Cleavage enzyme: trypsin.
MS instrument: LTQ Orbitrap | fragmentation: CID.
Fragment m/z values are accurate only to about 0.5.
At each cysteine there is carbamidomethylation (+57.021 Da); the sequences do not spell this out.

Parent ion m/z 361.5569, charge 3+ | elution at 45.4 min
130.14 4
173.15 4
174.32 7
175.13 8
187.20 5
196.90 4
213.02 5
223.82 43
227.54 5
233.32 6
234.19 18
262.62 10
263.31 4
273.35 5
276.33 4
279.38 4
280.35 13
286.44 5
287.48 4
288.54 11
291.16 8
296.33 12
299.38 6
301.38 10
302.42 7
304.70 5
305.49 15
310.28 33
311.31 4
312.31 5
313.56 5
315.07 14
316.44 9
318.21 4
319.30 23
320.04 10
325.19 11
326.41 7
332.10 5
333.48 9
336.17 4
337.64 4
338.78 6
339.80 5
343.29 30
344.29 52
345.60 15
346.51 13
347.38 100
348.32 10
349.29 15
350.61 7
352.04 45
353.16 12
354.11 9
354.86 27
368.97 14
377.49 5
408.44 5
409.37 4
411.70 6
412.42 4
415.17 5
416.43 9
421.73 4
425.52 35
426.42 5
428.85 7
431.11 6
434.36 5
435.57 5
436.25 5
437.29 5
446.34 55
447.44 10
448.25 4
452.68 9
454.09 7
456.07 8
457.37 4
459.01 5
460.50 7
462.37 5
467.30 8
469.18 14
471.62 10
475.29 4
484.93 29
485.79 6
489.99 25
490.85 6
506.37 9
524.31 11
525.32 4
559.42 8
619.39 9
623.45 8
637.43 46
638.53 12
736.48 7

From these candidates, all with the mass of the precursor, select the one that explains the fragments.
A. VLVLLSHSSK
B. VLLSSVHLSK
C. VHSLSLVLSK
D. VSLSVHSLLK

C, i.e. VHSLSLVLSK. Per candidate, the matched b and y ions number 7 for A, 11 for B, 16 for C and 9 for D.

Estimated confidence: high
Labelled peaks: {"y4(2+)": 223.82, "y2": 234.19, "b5(2+)": 262.62, "y5(2+)": 280.35, "b6-H2O(2+)": 310.28, "b6(2+)": 319.30, "y3": 347.38, "b7(2+)": 368.97, "b8-H2O(2+)": 416.43, "b8(2+)": 425.52, "y4": 446.34, "y4 13C": 447.44, "b9(2+)": 469.18, "b5-H2O": 506.37, "b5": 524.31, "b5 13C": 525.32, "y5": 559.42, "b6": 637.43, "b6 13C": 638.53, "b7": 736.48}